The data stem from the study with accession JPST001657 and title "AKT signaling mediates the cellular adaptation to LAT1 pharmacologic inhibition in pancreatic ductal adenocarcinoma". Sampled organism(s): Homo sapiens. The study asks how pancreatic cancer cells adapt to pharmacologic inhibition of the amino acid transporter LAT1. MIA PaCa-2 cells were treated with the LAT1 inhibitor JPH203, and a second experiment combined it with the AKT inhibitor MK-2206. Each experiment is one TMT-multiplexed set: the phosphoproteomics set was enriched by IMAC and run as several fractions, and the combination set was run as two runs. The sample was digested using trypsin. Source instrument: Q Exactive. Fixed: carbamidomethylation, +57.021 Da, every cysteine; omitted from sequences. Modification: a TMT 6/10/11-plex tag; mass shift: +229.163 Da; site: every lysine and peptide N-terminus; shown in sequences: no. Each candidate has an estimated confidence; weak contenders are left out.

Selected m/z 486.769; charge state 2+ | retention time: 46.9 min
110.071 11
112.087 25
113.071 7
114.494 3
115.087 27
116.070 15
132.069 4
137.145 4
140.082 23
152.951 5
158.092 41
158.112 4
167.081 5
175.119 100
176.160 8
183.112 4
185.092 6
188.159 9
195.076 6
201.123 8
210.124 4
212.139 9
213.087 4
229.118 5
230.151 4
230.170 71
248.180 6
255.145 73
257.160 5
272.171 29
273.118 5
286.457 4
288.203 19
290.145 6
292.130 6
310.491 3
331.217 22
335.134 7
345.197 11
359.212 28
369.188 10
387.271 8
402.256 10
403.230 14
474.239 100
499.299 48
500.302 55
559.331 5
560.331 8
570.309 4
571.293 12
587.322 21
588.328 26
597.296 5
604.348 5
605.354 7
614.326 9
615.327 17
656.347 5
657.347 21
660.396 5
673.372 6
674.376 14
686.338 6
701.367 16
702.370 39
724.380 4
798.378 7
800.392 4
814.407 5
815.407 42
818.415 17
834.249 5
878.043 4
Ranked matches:
1. DEAGVPR (0.65)
Precursor neutral mass: 971.523 Da
Explained peaks: 175.119 [y1], 272.171 [y2], 499.299 [y5], 345.197 [b1], 474.239 [b2], 701.367 [b5], 158.092 [y1-NH3], 255.145 [y2-NH3], 673.372 [a5], 112.087 [immonium R-NH3], 230.170 [intact tag]